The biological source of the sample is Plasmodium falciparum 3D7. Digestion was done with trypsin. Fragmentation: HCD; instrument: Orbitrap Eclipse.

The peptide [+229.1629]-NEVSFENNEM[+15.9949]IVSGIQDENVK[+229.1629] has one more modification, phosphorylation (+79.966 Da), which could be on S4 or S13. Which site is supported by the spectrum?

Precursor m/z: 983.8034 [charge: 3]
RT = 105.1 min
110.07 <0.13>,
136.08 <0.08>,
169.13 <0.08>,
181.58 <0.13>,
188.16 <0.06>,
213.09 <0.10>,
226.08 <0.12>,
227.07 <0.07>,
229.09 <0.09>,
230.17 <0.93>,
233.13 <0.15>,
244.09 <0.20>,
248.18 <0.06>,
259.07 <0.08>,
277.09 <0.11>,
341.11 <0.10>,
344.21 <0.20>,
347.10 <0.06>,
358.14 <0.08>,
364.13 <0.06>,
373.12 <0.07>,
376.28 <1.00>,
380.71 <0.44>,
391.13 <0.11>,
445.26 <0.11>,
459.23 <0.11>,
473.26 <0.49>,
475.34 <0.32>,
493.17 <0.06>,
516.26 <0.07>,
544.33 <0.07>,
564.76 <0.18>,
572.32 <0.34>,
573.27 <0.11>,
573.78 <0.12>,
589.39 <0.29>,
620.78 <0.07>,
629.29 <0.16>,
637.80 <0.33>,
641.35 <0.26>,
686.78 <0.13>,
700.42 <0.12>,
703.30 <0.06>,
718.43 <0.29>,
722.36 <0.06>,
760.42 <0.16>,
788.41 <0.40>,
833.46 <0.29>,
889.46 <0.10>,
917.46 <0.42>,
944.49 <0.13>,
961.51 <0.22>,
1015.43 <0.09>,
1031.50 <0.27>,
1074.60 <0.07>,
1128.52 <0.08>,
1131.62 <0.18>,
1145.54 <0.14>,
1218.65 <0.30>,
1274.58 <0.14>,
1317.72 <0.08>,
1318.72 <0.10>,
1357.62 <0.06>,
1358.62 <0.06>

The site turns out to be S4: [+229.1629]-NEVS[+79.9663]FENNEM[+15.9949]IVSGIQDENVK[+229.1629]. b6+ at 1015.43, y9+ at 1218.65 and y10+ at 1317.72: consistent with S4, not with S13.

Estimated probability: 99%
Fragment matches: 376.28 y1+; 230.17 whole tag; 473.26 b2+; 917.46 b6-H3PO4+; 788.41 b5-H3PO4+; 572.32 b3+; 475.34 y2+; 1218.65 y9+; 833.46 y5+; 589.39 y3+; 718.43 y4+; 1031.50 b7-H3PO4+; 641.35 b4-H3PO4+; 961.51 y6+; 244.09 internal EN; 344.21 b1+; 1131.62 y8+; 1274.58 b9-H3PO4+; 1145.54 b8-H3PO4+; 944.49 y6-NH3+; 226.08 internal EN-H2O; 700.42 y4-H2O+; 445.26 a2+; 277.09 internal EM[+15.9949]; 391.13 internal NEM[+15.9949]; 1318.72 y10+ isotope; 229.09 internal NN; 1015.43 b6+; 1317.72 y10+; 358.14 internal ENN; 259.07 internal EM[+15.9949]-H2O; 373.12 internal NEM[+15.9949]-H2O; 544.33 a3+; 1074.60 y7+